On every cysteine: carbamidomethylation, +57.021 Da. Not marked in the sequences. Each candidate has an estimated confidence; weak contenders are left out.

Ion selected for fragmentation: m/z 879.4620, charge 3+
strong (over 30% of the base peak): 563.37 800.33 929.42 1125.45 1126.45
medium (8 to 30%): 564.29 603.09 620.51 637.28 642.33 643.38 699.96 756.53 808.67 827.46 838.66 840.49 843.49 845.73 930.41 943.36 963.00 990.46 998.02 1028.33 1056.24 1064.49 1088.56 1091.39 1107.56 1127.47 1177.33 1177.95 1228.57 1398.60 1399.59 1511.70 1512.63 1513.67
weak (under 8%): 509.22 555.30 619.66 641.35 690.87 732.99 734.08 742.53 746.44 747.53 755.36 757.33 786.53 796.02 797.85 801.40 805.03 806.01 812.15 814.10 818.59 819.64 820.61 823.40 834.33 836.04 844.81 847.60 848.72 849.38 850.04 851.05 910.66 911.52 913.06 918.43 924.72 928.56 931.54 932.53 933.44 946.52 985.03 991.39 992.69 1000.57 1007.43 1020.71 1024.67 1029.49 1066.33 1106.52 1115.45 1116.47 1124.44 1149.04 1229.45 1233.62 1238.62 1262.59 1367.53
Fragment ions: y4+ (509.22); y9++ (563.37); y5+ (637.28); b7+ (642.33); b13++ (699.96); b14++ (756.53); y6+ (800.33); y6+ isotope (801.40); b15++ (805.03); y7+ (929.42); y7+ isotope (930.41); y16++ (998.02); b18++ (1000.57); b10+ (1007.43); y8+ (1028.33); y8+ isotope (1029.49); b19++ (1064.49); y18++ (1091.39); b11+ (1106.52); y9-H2O+ (1107.56); y9+ (1125.45); y9+ isotope (1126.45); y20++ (1177.33); b22++ (1228.57); y21++ (1233.62); y10+ (1238.62); b13+ (1398.60); b13+ isotope (1399.59); b14+ (1511.70)
Match: LGLGDSVDLHVYEIPVEYQTVQR(+6.02)
ID confidence: high
Theoretical neutral mass: 2635.3589 Da
Error: +2.0 ppm
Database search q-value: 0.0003
From protein: Pyroglutamyl-peptidase 1 (PGPEP1, Q9NXJ5)
Location: 34-56
Protein's organism: Homo sapiens
Residues whose order the peaks leave open: L1-G2, G4-D5, S6-V7, D8-H10, Y12-E13, T20-Q22

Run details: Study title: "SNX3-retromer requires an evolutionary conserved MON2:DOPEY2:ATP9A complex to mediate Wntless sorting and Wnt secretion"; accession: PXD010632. Derived from Homo sapiens. Sample details: strain: RPE-1; material: cell lysate; extract: GFP nanotrap immunoprecipitation; silac channels: GFP (light), GFP-SNX3 (medium), GFP-SNX12 (heavy). Proteolytic enzyme: trypsin. For these measurements the instrument was LTQ Orbitrap Velos and fragmentation was done by CID. Fragments were measured at unit resolution, so match them within 0.5 m/z.